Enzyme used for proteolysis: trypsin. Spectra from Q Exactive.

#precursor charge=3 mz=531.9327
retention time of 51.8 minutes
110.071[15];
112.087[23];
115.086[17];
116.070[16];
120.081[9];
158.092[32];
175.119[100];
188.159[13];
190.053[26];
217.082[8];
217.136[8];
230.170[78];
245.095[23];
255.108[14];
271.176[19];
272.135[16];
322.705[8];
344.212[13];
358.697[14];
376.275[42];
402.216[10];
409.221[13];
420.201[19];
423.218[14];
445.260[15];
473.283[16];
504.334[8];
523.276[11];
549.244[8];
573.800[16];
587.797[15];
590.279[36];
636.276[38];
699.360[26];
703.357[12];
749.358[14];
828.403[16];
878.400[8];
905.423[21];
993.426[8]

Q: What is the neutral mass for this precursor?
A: Evaluating 3 × (m/z − 1.00728) gives 1592.776 Da.

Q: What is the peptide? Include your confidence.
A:
  (tmt)-NTRN(deam)EISEMNR [99%]

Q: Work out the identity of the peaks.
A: 112.087 -> immonium R-17, 158.092 -> y1-17, 175.119 -> y1, 217.082 -> internal SE, 230.170 -> whole tag, 272.135 -> y2-17, 344.212 -> b1, 358.697 -> b4(2+), 420.201 -> y3, 423.218 -> b5(2+), 445.260 -> b2, 523.276 -> b7(2+), 549.244 -> y4, 587.797 -> b8(2+), 636.276 -> y5, 699.360 -> b4-17, 749.358 -> y6, 828.403 -> b5-17, 878.400 -> y7, 993.426 -> y8

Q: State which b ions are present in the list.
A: b1, b2, b4, b5, b7 and b8.

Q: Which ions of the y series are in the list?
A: y1, y3, y4, y5, y6, y7 and y8.